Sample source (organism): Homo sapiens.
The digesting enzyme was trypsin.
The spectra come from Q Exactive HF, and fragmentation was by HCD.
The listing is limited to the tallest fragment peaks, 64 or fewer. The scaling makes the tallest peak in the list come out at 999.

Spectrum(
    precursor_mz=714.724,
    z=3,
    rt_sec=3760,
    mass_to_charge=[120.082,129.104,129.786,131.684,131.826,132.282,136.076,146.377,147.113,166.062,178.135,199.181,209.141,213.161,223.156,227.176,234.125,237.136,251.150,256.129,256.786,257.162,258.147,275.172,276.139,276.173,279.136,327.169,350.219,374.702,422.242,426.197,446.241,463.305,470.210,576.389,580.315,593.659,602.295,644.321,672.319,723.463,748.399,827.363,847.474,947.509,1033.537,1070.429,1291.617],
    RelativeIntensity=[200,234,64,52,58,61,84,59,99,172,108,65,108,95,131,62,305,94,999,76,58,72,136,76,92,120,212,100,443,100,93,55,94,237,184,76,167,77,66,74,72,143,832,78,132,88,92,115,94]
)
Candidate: LHVLLFKEEGEVPASAFQK
Confidence in the match: confident
Alternatives: none in contention
Modified residues: none
Bonds covered: 13 of 18
Protein's organism: Homo sapiens
Identified fragments: immonium F at 120.082; y1-H2O at 129.104; y1 at 147.113; int. LL-CO at 199.181; int. HV-CO at 209.141; int. VL at 213.161; a2 at 223.156; int. LL at 227.176; int. HV at 237.136; b2 at 251.150; int. PAS at 256.129; y2-H2O at 257.162; y2-NH3 at 258.147; y2 at 275.172; int. FK at 276.173; int. PASA at 327.169; b3 at 350.219; y7++ at 374.702; y3 at 422.242; b4 at 463.305; b5 at 576.389; y5 at 580.315; int. PASAFQ at 602.295; b6 at 723.463; y7 at 748.399; y8 at 847.474; y10 at 1033.537; y12 at 1291.617